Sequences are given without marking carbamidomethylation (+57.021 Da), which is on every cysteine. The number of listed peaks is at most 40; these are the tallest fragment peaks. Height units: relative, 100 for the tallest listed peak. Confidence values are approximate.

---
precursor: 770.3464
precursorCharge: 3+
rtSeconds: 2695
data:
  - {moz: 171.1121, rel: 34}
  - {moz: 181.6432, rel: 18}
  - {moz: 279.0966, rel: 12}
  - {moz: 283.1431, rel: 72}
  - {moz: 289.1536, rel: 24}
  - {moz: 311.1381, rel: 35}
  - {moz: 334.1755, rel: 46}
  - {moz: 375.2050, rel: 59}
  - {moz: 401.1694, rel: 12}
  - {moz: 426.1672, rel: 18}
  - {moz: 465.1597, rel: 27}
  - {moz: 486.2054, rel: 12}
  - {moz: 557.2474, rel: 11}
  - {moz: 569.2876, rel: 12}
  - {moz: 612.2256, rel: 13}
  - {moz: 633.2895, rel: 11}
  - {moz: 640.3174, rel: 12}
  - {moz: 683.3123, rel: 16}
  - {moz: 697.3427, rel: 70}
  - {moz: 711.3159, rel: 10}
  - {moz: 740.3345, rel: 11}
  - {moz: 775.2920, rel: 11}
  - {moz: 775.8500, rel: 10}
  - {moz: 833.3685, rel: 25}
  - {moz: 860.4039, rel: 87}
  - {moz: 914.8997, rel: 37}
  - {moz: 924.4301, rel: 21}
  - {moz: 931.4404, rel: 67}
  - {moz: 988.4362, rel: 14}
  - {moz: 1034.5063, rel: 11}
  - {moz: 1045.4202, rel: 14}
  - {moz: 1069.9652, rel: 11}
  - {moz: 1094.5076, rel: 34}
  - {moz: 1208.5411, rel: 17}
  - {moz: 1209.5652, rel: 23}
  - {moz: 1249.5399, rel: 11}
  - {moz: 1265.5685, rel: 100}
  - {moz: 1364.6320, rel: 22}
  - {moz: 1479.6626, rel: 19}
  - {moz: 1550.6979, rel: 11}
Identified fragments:
- y_12, 1265.5685
- y_8, 860.4039
- int. YF-CO, 283.1431
- y_7, 697.3427
- y_9, 931.4404
- y_3, 375.2050
- b_3, 334.1755
- y_17 2+, 914.8997
- int. YF, 311.1381
- b_2, 171.1121
- y_10, 1094.5076
- int. YDAD, 465.1597
- y_16 2+, 833.3685
- y_13, 1364.6320
- y_14, 1479.6626
- int. FYD, 426.1672
- y_11, 1208.5411
- y_18 2+, 988.4362
- y_6, 640.3174
- y_5, 569.2876
- int. YD, 279.0966
- y_15, 1550.6979
- y_12 2+, 633.2895
- y_19 2+, 1069.9652
- y_14 2+, 740.3345
- y_15 2+, 775.8500
Peptide: VAYFYDADVGNYAYGAGHPMK (prob. 99%)
Chemical formula: C107H145N25O31S | Error: -3.7 ppm | Bond coverage: 16 of 20 | Protein's organism: Saccharomyces cerevisiae | Neutral mass: 2308.017 Da | Order taken from the database: V1-A2, G17-H18, P19-K21

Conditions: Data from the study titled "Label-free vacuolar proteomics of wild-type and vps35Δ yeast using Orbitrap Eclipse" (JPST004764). The sample under study is from Saccharomyces cerevisiae. Experimental condition: strain: BY4741; material: isolated vacuoles; genotype: vps35 deletion; time: stationary phase. enzyme=trypsin. Peptides were fragmented with HCD and the spectra were recorded on Orbitrap Eclipse.